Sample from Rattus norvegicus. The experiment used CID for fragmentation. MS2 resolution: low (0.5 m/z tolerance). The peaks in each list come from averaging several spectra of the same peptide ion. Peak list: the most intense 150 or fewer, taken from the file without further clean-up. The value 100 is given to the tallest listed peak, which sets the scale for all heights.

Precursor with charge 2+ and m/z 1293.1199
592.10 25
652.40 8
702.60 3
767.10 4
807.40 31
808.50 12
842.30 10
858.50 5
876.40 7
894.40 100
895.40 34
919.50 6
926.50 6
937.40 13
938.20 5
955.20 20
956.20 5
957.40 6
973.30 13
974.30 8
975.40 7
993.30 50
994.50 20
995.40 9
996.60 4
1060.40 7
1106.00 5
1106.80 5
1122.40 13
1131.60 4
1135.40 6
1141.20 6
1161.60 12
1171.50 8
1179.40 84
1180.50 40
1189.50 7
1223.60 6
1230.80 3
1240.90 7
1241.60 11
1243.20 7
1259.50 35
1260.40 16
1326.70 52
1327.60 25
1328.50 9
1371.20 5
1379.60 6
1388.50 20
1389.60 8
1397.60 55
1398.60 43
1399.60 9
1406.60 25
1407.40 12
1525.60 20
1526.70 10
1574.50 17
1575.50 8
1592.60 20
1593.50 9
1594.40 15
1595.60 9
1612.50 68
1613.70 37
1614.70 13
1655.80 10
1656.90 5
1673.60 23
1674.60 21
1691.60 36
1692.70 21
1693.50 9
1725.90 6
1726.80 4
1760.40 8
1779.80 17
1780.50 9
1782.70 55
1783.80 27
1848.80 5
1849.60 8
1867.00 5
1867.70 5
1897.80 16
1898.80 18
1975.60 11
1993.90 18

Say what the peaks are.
[(894.40, "y9"), (1179.40, "y12"), (1612.50, "y16"), (1397.60, "y14"), (1782.70, "y18"), (1326.70, "y13"), (993.30, "y10"), (1398.60, "y14 iso1"), (1180.50, "y12 iso1"), (1613.70, "y16 iso1"), (1691.60, "b17"), (1259.50, "b13"), (895.40, "y9 iso1"), (807.40, "y8"), (1783.80, "y18 iso1"), (1406.60, "b14"), (1327.60, "y13 iso1"), (592.10, "y6"), (1673.60, "b17-H2O"), (1692.70, "b17 iso1"), (1674.60, "b17-H2O iso1"), (1592.60, "b16"), (1525.60, "y15"), (955.20, "b10-H2O"), (1388.50, "b14-H2O"), (1898.80, "y19 iso1"), (1993.90, "b20"), (1260.40, "b13 iso1"), (1897.80, "y19"), (973.30, "b10"), (1122.40, "y11"), (1407.40, "b14 iso1"), (808.50, "y8 iso1"), (1241.60, "b13-H2O"), (1526.70, "y15 iso1"), (842.30, "b9-H2O"), (1593.50, "b16 iso1"), (1171.50, "b12-NH3"), (974.30, "b10 iso1"), (876.40, "y9-H2O"), (1060.40, "b11"), (1379.60, "y14-H2O"), (956.20, "b10-H2O iso1"), (1106.00, "y22(2+)"), (1848.80, "b19-NH3")]

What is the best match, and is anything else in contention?
SSVTSLLDGLSQAFGEVSSQSGGTDR
Estimated confidence: 99%